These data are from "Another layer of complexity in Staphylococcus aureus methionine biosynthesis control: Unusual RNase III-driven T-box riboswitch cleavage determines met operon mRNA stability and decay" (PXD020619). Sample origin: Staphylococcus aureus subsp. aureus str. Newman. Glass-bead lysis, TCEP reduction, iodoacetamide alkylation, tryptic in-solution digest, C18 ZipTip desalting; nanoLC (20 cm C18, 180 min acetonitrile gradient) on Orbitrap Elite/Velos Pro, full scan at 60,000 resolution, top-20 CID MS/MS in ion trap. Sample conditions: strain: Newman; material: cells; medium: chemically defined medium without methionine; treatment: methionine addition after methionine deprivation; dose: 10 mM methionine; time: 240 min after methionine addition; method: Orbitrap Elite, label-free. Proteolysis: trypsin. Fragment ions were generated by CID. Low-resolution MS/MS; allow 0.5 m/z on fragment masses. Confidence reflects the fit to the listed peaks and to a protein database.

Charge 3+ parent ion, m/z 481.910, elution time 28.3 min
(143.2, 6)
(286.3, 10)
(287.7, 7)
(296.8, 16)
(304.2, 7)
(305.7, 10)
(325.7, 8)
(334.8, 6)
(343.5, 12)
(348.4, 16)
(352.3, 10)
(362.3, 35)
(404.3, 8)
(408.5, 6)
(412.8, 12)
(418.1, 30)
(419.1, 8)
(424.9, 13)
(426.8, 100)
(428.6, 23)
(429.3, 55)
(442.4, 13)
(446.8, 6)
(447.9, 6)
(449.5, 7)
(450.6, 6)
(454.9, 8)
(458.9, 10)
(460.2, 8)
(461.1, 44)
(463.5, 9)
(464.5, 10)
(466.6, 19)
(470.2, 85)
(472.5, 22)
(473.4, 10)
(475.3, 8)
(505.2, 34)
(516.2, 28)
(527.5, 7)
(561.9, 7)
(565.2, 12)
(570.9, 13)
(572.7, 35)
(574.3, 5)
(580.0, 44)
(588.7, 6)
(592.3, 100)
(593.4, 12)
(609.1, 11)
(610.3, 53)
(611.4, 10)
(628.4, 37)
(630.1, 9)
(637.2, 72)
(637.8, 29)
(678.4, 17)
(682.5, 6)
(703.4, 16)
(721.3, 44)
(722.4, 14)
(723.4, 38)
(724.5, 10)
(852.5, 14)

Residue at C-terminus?
Arginine (R)

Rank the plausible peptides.
[Carbamidomethyl]-LDRPAIESSNER (0.85)

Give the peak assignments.
304.2 y2, 418.1 y3, 505.2 y4, 592.3 y5, 721.3 y6, 580.0 y10++, 637.2 y11++, 610.3 b5, 305.7 b5++, 723.4 b6, 362.3 b6++, 852.5 b7, 426.8 b7++, 470.2 b8++, 574.3 y5-H2O, 352.3 y6-H2O++, 561.9 b10-H2O++, 143.2 a1, 286.3 b2 or y2-H2O, 296.8 y5++ or b5-H2O++, 570.9 b10++ or y10-H2O++, 419.1 y3 isotope, 593.4 y5 isotope, 611.4 b5 isotope, 722.4 y6 isotope, 724.5 b6 isotope

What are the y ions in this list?
y2, y3, y4, y5, y6, y10 and y11.

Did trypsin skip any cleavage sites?
No, none.

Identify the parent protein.
Probable malate:quinone oxidoreductase 2 (mqo2, P65424), residues 40 to 51.

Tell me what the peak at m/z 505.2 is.
m/z: 505.2 | Ion: y4 | Description: the last 4 residues (SNER), charge 1+